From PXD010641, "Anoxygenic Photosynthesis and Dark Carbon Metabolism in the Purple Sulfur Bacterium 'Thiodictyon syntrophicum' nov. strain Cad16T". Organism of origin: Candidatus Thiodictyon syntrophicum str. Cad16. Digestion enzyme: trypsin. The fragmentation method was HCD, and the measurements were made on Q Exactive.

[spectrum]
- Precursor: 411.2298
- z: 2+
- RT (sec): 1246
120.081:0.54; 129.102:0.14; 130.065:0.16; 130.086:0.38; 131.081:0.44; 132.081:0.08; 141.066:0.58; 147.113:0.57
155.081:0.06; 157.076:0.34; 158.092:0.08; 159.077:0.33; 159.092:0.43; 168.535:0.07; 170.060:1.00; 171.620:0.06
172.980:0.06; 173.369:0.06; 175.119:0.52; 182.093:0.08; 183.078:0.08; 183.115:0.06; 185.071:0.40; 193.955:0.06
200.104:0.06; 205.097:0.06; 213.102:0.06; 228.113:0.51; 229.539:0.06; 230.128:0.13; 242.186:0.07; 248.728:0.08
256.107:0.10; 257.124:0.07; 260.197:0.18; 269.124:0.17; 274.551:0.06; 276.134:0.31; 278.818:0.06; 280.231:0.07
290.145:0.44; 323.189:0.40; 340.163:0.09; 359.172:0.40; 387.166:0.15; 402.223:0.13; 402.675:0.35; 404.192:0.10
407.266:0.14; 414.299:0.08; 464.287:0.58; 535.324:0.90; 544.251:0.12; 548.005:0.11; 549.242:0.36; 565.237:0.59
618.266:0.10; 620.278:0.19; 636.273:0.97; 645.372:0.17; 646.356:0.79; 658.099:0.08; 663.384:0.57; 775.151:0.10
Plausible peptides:
  GTQAGFIK 99%
Modified residues: none
Elemental formula: C37H60N10O11
Precursor mass error: +0.9 ppm
Backbone bonds with an ion: 6 of 7
Species: Candidatus Thiodictyon
Labelled peaks: 120.081 -> imm F | 129.102 -> y1-H2O | 130.086 -> y1-NH3 | 131.081 -> a2 | 141.066 -> b2-H2O | 147.113 -> y1 | 159.077 -> b2 | 242.186 -> y2-H2O | 257.124 -> int(QAG) | 260.197 -> y2 | 269.124 -> b3-H2O | 276.134 -> int(AGF) | 340.163 -> b4-H2O | 402.223 -> precursor-H2O++ | 404.192 -> int(QAGF) | 407.266 -> y3 | 464.287 -> y4 | 535.324 -> y5 | 544.251 -> b6-H2O | 646.356 -> y6-NH3 | 663.384 -> y6